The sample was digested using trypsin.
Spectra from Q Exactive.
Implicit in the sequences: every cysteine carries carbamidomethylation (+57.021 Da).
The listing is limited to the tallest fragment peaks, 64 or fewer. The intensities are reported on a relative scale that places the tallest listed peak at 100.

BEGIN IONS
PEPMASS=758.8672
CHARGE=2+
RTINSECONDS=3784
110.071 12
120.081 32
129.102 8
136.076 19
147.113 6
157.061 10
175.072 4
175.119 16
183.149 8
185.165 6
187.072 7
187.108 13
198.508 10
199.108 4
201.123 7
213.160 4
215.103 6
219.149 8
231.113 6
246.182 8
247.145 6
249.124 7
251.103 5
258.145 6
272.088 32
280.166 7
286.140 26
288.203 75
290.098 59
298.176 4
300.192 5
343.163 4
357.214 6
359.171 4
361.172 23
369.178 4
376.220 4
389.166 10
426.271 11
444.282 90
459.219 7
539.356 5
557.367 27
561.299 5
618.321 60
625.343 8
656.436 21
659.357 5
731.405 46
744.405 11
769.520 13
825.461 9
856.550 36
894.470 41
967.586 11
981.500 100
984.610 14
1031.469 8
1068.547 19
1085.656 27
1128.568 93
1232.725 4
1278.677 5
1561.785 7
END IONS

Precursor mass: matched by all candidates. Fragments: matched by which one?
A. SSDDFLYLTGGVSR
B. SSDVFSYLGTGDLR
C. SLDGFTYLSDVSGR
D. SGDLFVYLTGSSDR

Result: B, SSDVFSYLGTGDLR.

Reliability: 99%
Fragment assignments:
y1 175.119
y2 288.203
y5 561.299
y6 618.321
y7 731.405
y8 894.470
y9 981.500
y10 1128.568
b2 175.072
b3 290.098
b4 389.166
b2-18 157.061
b3-18 272.088
a4 361.172
DV-28 internal 187.108
DV internal 215.103
VF-28 internal 219.149
VF internal 247.145
SY internal 251.103
immonium F 120.081
immonium Y 136.076
Likely interfering peptide: ADVFTQSIVLPTVK/2 at m/z 759.43, with y1 147.113, b2 187.072, y2 246.182, b3 286.140, y4 444.282, y5 557.367, y6 656.436, y7 769.520, y8 856.550, y9 984.610, y10 1085.656, y11 1232.725